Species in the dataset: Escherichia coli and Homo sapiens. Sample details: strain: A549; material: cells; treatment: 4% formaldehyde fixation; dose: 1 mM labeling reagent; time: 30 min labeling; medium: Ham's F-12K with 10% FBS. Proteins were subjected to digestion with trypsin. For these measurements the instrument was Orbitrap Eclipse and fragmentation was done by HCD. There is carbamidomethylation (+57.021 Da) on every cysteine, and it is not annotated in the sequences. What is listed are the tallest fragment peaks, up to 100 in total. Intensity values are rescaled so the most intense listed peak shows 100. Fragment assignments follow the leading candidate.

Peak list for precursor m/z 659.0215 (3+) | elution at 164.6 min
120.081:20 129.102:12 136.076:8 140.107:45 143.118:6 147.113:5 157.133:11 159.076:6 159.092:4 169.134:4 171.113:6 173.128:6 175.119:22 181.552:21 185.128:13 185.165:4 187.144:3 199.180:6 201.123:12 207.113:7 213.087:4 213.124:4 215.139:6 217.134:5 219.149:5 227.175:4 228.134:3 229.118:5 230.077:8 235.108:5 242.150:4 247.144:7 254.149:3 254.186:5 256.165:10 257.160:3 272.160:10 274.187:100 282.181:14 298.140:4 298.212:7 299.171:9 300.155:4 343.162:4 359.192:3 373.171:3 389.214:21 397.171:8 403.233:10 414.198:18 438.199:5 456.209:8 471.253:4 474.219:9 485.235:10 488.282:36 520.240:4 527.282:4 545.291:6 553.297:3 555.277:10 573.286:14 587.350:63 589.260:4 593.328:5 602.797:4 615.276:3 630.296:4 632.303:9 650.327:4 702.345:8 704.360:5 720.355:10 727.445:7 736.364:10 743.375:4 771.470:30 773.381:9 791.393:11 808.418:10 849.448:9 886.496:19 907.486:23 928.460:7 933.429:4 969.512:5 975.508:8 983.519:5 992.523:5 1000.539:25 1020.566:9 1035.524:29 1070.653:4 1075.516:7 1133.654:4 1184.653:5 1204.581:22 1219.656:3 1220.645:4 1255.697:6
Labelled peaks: {"175.119": "y_1", "274.187": "y_2", "389.214": "y_3", "488.282": "y_4", "587.350": "y_5", "771.470": "y_7", "886.496": "y_8", "1000.539": "y_9", "1184.653": "y_10", "1255.697": "y_11", "159.076": "b_2", "272.160": "b_3", "359.192": "b_4", "474.219": "b_5", "573.286": "b_6", "720.355": "b_7", "791.393": "b_8", "975.508": "b_9", "1204.581": "b_11", "602.797": "b_11++", "257.160": "y_2-NH3", "471.253": "y_4-NH3", "983.519": "y_9-NH3", "254.149": "b_3-H2O", "456.209": "b_5-H2O", "555.277": "b_6-H2O", "702.345": "b_7-H2O", "773.381": "b_8-H2O", "650.327": "b_12-H2O++", "545.291": "a_6", "143.118": "internal-GI-CO", "157.133": "internal-LA-CO", "171.113": "internal-GI", "173.128": "internal-IS-CO", "185.128": "internal-LA", "201.123": "internal-IS", "219.149": "internal-VF-CO", "229.118": "internal-DL", "230.077": "internal-ND", "247.144": "internal-VF", "256.165": "internal-AK(+56.03)", "299.171": "internal-K(+56.03)N", "300.155": "internal-DLA", "343.162": "internal-NDL", "373.171": "internal-GISD", "403.233": "internal-FAK(+56.03)", "414.198": "internal-K(+56.03)ND", "485.235": "internal-AK(+56.03)ND", "527.282": "internal-K(+56.03)NDL", "120.081": "immonium F"}
Candidate: TGISDVFAK(+56.03)NDLAVVDVR (probable, 90%)
Mods: propionylation on K9
Elemental formula: C87H143N23O29
Mass error: +0.2 ppm
Protein: Nucleolin (NCL, P19338)
Taxon: Homo sapiens
Observed mass: 1974.043 Da
Order taken from the database: T1-G2, L12-A13